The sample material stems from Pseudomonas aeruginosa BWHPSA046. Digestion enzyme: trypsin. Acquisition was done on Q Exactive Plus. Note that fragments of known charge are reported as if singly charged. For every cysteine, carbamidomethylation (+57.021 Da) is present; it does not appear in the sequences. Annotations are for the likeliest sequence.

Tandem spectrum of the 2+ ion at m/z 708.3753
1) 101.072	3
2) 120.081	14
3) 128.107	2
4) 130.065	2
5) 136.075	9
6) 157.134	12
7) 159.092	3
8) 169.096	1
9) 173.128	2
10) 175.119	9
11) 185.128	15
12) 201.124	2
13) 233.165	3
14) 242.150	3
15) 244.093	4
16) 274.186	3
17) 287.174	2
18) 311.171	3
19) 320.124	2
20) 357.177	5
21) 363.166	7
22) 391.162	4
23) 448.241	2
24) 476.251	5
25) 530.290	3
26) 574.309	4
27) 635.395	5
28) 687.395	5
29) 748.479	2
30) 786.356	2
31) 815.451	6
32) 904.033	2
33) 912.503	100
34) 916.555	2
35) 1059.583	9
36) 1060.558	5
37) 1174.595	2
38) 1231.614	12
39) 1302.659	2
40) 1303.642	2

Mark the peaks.
101.072 is imm Q; 120.081 is imm F; 157.134 is a2; 159.092 is imm W; 175.119 is y1; 185.128 is b2; 242.150 is b3; 244.093 is AGD internal; 274.186 is y2; 320.124 is GDF internal; 357.177 is b4; 391.162 is AGDF internal; 448.241 is y7-NH3^2; 530.290 is y8^2; 574.309 is y4; 687.395 is y5; 815.451 is y6; 912.503 is y7; 1174.595 is y9; 1231.614 is y10; 1302.659 is y11

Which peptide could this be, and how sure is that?
1) LAGDFPQLNWVR | 99%

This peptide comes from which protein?
2-heptyl-4(1H)-quinolone synthase subunit PqsB (pqsB, Q9I4X2), residues 213 to 224.

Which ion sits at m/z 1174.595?
At m/z 1174.595 the ion is y9, which denotes the last 9 residues (DFPQLNWVR), charge 1+.

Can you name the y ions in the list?
y1, y2, y4, y5, y6, y7, y8, y9, y10 and y11.

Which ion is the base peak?
Ion y7 is the peak at m/z 912.503: the last 7 residues (PQLNWVR), charge 1+.